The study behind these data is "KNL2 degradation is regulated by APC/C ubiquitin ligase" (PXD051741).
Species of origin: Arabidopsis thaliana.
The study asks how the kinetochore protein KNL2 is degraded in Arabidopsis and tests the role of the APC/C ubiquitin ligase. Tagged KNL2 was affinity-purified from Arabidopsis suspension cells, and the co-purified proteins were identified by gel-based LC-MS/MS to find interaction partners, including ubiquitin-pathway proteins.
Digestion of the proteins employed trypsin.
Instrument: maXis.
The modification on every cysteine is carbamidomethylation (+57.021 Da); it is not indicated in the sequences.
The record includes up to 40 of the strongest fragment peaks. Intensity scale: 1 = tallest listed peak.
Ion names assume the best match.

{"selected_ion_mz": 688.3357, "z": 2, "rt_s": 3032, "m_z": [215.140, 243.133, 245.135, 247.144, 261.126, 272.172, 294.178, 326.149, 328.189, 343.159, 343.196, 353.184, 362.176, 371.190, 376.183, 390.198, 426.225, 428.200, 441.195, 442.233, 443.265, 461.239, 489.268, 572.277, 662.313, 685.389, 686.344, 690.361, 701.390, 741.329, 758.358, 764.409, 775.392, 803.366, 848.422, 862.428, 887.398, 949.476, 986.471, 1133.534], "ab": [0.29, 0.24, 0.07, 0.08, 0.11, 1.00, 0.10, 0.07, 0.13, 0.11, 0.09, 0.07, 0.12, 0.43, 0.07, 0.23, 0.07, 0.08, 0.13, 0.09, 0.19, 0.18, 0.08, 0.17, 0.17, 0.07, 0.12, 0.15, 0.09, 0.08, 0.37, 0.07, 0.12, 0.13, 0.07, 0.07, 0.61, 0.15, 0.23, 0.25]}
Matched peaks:
ion	m/z
y2 +PR	272.172
y5 +AND	572.277
y6 +W	758.358
y7 +E	887.398
y8 +V	986.471
y9 +F	1133.534
b2 +EI	243.133
b3 +F	390.198
b4 +V	489.268
y6-NH3	741.329
a2	215.140
int FV	247.144
int FVE	376.183
Peptide: EIFVEWANDPR
ID confidence: 99%
Elemental formula: C63H90N16O19
Precursor error: +0.0 ppm
Bonds covered: 6 of 10
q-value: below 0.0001
Order not fixed by the main ion series: E1-I2, A7-D9, P10-R11